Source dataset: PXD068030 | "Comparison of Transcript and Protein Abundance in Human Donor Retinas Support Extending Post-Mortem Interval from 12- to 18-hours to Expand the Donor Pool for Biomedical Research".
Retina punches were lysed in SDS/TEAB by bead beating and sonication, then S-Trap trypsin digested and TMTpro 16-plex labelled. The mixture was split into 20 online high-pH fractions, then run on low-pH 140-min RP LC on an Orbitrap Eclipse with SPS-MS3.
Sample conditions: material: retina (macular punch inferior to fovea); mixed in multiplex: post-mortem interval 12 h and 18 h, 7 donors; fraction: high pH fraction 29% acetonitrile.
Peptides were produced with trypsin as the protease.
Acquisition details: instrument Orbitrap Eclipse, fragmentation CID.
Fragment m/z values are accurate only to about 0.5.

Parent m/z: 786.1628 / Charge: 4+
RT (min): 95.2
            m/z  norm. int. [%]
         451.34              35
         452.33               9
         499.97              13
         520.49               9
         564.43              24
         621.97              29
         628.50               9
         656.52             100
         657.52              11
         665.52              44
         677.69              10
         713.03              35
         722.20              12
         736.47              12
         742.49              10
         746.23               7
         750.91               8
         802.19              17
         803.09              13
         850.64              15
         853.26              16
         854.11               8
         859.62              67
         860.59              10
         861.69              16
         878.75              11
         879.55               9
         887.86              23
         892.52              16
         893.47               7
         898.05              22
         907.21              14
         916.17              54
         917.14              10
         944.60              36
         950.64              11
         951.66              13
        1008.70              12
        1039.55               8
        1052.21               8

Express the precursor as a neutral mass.
M = (m/z − 1.00728) × 4 = 3140.622 Da.

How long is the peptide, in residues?
It contains 19 residues.

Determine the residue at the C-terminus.
The residue is lysine (K).

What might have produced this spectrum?
1. (tmtpro)-MVEEVFSNAIDC(cam)LSDEDK(tmtpro)K(tmtpro) [99%]

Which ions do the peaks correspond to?
y1 451.34, y1 isotope 452.33, y3++ 499.97, y5++ 621.97, b9++ 656.52, y6++ 665.52, b10++ 713.03, y7++ 722.20, y14+++ 750.91, y8++ 802.19, b12++ or y9-H2O++ 850.64, y9++ 859.62, b5 892.52, b5 isotope 893.47, b13-H2O++ 898.05, b13++ or y10-H2O++ 907.21, y10++ 916.17, b14++ 950.64, y11++ 951.66, y12++ 1008.70, b6 1039.55, y13++ 1052.21

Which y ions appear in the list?
y1, y3, y5, y6, y7, y8, y9, y10, y11, y12, y13 and y14.

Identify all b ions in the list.
b5, b6, b9, b10 and b14.

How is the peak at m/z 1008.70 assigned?
The m/z 1008.70 peak is y12++, meaning the last 12 residues (NAIDCLSDEDKK), charge 2+.